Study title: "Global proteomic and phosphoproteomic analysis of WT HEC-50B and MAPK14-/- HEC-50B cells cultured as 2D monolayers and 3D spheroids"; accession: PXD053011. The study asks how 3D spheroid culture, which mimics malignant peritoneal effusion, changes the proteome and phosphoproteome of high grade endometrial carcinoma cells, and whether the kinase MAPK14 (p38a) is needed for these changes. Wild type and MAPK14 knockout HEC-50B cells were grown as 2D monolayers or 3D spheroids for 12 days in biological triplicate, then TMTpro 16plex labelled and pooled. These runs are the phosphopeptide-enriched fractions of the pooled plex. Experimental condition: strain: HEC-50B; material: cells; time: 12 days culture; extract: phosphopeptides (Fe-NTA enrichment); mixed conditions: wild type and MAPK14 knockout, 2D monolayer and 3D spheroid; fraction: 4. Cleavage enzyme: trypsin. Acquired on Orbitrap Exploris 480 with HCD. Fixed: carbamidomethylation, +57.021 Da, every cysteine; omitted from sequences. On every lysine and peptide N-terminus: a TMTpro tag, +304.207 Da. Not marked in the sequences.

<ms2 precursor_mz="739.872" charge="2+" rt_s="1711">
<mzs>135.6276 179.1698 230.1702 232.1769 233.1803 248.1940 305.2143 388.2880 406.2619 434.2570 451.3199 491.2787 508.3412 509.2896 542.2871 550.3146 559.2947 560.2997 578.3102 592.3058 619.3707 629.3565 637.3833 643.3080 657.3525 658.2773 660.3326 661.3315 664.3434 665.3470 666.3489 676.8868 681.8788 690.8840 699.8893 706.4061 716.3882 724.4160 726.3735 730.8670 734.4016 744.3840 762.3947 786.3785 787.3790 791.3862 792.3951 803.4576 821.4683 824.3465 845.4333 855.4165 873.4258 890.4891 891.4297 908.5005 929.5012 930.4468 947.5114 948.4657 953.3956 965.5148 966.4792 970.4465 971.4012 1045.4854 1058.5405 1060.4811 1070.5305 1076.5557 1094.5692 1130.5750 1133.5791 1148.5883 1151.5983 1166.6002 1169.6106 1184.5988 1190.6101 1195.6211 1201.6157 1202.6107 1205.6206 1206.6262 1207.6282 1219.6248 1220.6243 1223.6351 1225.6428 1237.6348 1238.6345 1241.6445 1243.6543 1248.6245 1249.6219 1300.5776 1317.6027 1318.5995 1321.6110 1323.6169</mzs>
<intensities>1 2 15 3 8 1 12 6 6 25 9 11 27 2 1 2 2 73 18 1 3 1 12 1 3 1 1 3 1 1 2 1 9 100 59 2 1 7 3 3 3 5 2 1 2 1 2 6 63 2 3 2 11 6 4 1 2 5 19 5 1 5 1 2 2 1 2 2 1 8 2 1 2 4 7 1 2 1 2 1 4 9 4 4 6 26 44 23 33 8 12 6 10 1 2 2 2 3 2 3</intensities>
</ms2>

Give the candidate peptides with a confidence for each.
EGS[+79.9663]PSEGK
Estimated confidence: confident, 99%
Other candidates: -

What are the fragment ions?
[(451.3199, "y1"), (508.3412, "y2"), (637.3833, "y3"), (724.4160, "y4"), (821.4683, "y5"), (1045.4854, "y7"), (434.2570, "b1"), (491.2787, "b2"), (658.2773, "b3"), (971.4012, "b6"), (619.3707, "y3-H2O"), (706.4061, "y4-H2O"), (803.4576, "y5-H2O"), (890.4891, "y6-H3PO4"), (947.5114, "y7-H3PO4"), (560.2997, "b3-H3PO4"), (657.3525, "b4-H3PO4"), (744.3840, "b5-H3PO4"), (824.3465, "b5-H2O"), (873.4258, "b6-H3PO4"), (953.3956, "b6-H2O"), (930.4468, "b7-H3PO4"), (406.2619, "a1"), (690.8840, "precursor-H3PO4^2+"), (730.8670, "precursor-H2O^2+"), (305.2143, "tag ion")]

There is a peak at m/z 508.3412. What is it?
The ion y2 accounts for m/z 508.3412: the last 2 residues (GK), charge 1+.

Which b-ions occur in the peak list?
b1, b2, b3 and b6.